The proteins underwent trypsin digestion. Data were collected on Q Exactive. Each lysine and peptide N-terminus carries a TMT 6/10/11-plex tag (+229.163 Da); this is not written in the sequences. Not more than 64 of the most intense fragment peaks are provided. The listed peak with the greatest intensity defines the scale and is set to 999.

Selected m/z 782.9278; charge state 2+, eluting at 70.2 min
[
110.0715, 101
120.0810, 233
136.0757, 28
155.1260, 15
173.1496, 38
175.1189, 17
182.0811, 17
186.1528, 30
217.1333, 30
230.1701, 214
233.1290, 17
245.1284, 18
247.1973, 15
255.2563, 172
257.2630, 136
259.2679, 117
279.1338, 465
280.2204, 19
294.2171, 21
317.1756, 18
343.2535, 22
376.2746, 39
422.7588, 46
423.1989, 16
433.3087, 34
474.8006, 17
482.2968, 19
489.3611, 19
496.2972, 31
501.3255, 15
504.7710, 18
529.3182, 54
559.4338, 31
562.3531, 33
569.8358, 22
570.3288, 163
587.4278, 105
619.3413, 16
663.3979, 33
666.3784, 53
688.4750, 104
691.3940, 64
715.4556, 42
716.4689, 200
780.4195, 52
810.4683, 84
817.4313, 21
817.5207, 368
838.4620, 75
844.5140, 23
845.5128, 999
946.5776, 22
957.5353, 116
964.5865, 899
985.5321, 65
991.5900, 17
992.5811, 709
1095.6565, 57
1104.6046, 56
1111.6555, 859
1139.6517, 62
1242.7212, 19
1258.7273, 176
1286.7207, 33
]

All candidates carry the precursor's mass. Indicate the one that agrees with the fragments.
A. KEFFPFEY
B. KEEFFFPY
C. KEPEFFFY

Answer: B
Ion types: b and y; matched: 3 for A, 9 for B and 3 for C.

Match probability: 99%
Ions assigned:
| m/z | ion |
|---|---|
| 120.0810 | imm. F |
| 136.0757 | imm. Y |
| 182.0811 | y_1 |
| 217.1333 | internal FP-CO |
| 230.1701 | cleaved tag |
| 245.1284 | internal FP |
| 279.1338 | y_2 |
| 559.4338 | a_1 |
| 570.3288 | b_5^2 |
| 587.4278 | b_1 |
| 688.4750 | a_2 |
| 716.4689 | b_2 |
| 817.5207 | a_3 |
| 845.5128 | b_3 |
| 964.5865 | a_4 |
| 992.5811 | b_4 |
| 1111.6555 | a_5 |
| 1139.6517 | b_5 |
| 1258.7273 | a_6 |
| 1286.7207 | b_6 |